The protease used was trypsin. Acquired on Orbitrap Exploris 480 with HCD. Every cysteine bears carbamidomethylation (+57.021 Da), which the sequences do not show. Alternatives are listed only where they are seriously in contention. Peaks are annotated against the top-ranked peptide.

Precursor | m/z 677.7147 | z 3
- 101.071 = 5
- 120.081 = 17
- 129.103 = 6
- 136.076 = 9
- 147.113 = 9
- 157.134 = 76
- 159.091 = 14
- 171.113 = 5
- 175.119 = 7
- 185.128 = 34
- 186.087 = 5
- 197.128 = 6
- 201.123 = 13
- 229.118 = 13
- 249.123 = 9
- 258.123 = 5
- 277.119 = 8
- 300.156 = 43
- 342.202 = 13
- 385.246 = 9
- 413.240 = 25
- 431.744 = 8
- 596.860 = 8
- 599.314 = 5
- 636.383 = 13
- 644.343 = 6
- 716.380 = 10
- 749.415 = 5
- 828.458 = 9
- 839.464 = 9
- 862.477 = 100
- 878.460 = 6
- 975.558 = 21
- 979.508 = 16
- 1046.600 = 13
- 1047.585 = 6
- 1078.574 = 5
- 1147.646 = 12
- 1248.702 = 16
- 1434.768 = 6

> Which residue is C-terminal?
Lysine, i.e. K.

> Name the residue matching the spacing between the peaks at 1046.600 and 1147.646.
That is a gap of 101.046, so it matches threonine (T) (residue mass 101.048).

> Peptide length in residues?
The peptide is 19 residues long.

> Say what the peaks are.
129.10 (y1-H2O), 147.11 (y1), 157.13 (a2), 159.09 (W immonium), 185.13 (b2), 197.13 (internal-PV), 201.12 (internal-ID-CO), 229.12 (internal-ID), 258.12 (internal-AW), 300.16 (b3), 342.20 (internal-IDI), 385.25 (a4), 413.24 (b4), 431.74 (y8^2+), 636.38 (y6), 862.48 (y8), 975.56 (y9), 1046.60 (y10), 1147.65 (y11), 1248.70 (y12), 1434.77 (y13)

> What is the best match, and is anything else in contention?
- AIDIIAWTTALPEGPVHVK | very high, 99%

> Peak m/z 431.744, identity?
Ion: y8^2+. m/z: 431.744. Corresponds to the last 8 residues (PEGPVHVK), charge 2+.

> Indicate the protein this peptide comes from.
Phospholipid binding protein (RL1884, Q1MI32, Rhizobium johnstonii), residues 85 to 103; it is shared, with other genes numbering 1.